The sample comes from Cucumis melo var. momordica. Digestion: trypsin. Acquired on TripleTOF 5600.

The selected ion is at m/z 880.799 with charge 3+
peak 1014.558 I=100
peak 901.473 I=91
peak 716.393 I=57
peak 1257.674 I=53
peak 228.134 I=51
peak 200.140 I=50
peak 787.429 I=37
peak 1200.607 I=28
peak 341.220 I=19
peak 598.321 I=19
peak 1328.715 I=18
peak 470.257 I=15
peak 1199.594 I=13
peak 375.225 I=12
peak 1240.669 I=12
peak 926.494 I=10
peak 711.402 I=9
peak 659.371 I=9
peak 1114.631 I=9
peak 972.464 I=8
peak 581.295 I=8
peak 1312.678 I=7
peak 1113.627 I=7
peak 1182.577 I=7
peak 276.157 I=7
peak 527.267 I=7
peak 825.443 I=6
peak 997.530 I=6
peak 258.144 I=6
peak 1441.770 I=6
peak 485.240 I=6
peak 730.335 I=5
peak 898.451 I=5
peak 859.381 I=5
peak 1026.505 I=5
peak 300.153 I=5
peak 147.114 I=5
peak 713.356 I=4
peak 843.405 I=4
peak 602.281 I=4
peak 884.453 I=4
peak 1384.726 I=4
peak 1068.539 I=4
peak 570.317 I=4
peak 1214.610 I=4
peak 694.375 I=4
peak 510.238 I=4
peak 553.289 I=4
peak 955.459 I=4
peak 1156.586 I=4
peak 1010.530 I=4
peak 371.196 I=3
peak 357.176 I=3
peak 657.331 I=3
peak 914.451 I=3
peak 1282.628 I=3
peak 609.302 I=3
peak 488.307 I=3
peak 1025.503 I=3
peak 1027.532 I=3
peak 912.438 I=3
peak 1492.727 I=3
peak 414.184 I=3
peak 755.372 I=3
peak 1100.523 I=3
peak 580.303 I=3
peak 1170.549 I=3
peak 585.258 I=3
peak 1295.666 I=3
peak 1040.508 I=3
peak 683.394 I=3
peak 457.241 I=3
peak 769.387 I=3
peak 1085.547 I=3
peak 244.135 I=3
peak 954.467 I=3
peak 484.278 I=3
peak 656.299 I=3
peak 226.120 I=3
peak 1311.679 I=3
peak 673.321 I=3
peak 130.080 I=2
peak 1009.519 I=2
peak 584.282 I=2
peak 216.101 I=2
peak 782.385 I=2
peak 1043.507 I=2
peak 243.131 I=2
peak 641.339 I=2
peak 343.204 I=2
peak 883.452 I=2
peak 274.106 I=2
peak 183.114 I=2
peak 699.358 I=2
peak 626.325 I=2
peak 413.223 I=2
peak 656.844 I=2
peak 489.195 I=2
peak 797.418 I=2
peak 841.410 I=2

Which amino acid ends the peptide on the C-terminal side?
The residue is lysine (K).

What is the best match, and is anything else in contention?
  NIIEGALNTTGDLAGSVINAGGNIVEK [99%]

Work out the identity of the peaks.
147.11 y1+, 200.14 a2+, 228.13 b2+, 258.14 y2-H2O+, 276.16 y2+, 300.15 int(IEG), 341.22 b3+, 357.18 int(GDLA), 375.23 y3+, 470.26 b4+, 488.31 y4+, 580.30 b6-H2O+, 581.30 b6-NH3+, 598.32 b6+, 659.37 y6+, 694.38 b7-NH3+, 699.36 y7-NH3+, 711.40 b7+, 716.39 y7+, 787.43 y8+, 825.44 b8+, 883.45 y9-H2O+, 884.45 y9-NH3+, 901.47 y9+, 926.49 b9+, 997.53 y10-NH3+, 1009.52 b10-H2O+, 1014.56 y10+, 1027.53 b10+, 1113.63 y11+, 1114.63 y11+ M+1, 1182.58 b12-NH3+, 1199.59 b12+, 1240.67 y13-NH3+, 1257.67 y13+, 1311.68 y14-NH3+, 1312.68 b13+, 1328.72 y14+

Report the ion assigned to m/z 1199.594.
The m/z 1199.594 peak is b12+, meaning the first 12 residues (NIIEGALNTTGD), charge 1+.

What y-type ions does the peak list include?
y1, y2, y3, y4, y6, y7, y8, y9, y10, y11, y13 and y14.